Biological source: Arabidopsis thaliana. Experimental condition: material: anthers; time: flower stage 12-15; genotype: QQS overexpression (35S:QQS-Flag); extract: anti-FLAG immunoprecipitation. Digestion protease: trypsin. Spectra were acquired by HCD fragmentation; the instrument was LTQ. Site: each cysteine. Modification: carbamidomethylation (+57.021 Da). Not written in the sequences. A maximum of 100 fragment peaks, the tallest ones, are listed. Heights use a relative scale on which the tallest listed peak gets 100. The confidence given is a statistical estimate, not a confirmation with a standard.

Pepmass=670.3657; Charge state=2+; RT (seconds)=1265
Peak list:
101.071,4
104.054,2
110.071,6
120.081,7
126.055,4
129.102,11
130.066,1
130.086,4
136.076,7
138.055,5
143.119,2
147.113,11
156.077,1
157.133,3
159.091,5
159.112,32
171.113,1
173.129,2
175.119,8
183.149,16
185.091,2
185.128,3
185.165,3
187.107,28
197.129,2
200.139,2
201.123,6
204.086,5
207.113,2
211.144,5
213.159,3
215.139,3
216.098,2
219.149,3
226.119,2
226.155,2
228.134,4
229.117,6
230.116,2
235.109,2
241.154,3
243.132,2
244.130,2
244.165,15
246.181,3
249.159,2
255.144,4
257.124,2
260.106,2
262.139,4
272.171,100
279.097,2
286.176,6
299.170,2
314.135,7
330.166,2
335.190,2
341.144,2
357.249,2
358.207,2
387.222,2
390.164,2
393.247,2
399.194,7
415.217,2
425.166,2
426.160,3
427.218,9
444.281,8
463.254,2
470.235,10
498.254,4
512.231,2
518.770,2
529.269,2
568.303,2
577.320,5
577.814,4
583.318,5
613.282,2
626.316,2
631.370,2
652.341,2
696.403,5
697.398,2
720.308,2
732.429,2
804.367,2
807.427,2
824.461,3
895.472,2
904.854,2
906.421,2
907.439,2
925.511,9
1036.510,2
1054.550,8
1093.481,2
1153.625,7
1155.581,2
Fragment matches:
147.11  y1
262.14  y2
399.19  y3
470.24  y4
583.32  y5
696.40  y6
824.46  y7
925.51  y8
463.25  y8^2
1054.55  y9
1153.63  y10
187.11  b2
286.18  b3
415.22  b4
129.10  y1-H2O
130.09  y1-NH3
244.13  y2-H2O
807.43  y7-NH3
518.77  y9-H2O^2
568.30  y10-H2O^2
498.25  b5-H2O
626.32  b6-H2O
159.11  a2
387.22  a4
330.17  internal VET
101.07  imm(Q)
110.07  imm(H)
Peptide call: SVVETQLIAHDK (secure)
Chemical formula: C58H98N16O20
Mass error: +1.9 ppm